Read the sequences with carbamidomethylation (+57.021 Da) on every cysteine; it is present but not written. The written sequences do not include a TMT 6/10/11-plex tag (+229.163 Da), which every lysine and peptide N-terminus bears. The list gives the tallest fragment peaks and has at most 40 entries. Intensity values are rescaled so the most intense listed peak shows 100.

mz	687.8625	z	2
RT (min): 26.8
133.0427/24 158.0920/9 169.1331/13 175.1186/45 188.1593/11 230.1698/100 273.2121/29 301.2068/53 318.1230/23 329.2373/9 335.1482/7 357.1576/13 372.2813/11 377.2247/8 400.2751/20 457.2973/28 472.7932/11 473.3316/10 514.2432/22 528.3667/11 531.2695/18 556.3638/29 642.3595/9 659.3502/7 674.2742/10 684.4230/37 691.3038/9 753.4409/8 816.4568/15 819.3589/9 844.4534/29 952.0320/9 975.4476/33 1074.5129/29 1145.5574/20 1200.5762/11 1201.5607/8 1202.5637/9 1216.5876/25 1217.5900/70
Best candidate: AVGVQCPVCR [almost certain, 99%]
Molecular formula: C54[13C]4H100N17[15N]O16S2 | Calculated mass: 1373.7111 Da | Mass error: -0.4 ppm | Backbone bonds with an ion: 8 of 9 | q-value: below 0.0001 | Protein match: E3 ubiquitin-protein ligase RNF25 (RNF25, Q96BH1) | Location: 193-202 | Neutral mass: 1373.710 Da
Peak annotations: 133.0427 = C(cam) immonium; 158.0920 = y1-17; 175.1186 = y1; 230.1698 = whole tag; 273.2121 = a1; 301.2068 = b1; 318.1230 = y2-17; 335.1482 = y2; 357.1576 = internal-CPV; 372.2813 = a2; 400.2751 = b2; 457.2973 = b3; 514.2432 = y4-17; 528.3667 = a4; 531.2695 = y4; 556.3638 = b4; 674.2742 = y5-17; 684.4230 = b5; 691.3038 = y5; 816.4568 = a6; 819.3589 = y6; 844.4534 = b6; 975.4476 = y8; 1074.5129 = y9

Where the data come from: Source organism: Homo sapiens. Sample details: strain: SaOS-2; material: osteosarcoma cells; tmt mix: MST4 overexpression and empty vector control, three replicates each. The peptides result from digestion with trypsin. Instrument: Orbitrap Fusion, HCD.